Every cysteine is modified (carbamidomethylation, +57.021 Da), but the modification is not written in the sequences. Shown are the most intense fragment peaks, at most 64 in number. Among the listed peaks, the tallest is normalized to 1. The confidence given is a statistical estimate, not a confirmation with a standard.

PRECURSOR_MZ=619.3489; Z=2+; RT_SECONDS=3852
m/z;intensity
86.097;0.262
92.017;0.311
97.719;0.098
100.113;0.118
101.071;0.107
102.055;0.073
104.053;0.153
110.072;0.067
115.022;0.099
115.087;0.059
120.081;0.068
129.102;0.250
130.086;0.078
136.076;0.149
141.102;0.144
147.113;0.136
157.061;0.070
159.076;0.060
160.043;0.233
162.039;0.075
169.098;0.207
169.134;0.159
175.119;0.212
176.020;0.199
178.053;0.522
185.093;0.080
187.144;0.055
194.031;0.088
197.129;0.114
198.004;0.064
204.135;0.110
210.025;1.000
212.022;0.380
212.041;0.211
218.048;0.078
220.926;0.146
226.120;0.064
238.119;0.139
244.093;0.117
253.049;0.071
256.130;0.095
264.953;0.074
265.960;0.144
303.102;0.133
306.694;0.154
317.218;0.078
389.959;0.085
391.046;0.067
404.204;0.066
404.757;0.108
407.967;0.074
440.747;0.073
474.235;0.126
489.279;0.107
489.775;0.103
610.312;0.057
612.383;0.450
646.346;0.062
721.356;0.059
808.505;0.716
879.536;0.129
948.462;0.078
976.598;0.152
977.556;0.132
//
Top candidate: SSSPAPVPVAVAR, 90%
Formula: C54H92N16O17
Calculated mass: 1236.6826 Da
Error: +0.5 ppm
Backbone bonds with an ion: 5 of 12
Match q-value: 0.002
Taxon: Drosophila melanogaster
Precursor neutral mass: 1236.683 Da
Residues the ladder does not order: P6-V7, P8-A12
Assignments: y(8) at 808.505, y(6) at 612.383, y(1) at 175.119, y(6)++ at 306.694, y(10) at 976.598, internal SPA-H2O at 238.119, y(9) at 879.536, b(3)-H2O at 244.093, y(8)++ at 404.757, internal SPA at 256.130, b(2)-H2O at 157.061

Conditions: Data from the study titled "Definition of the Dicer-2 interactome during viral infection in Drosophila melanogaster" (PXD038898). The specimen is from Drosophila melanogaster. Experimental condition: material: whole adult flies; extract: anti-GFP immunoprecipitate. Proteolysis: trypsin. Data acquired on Q Exactive.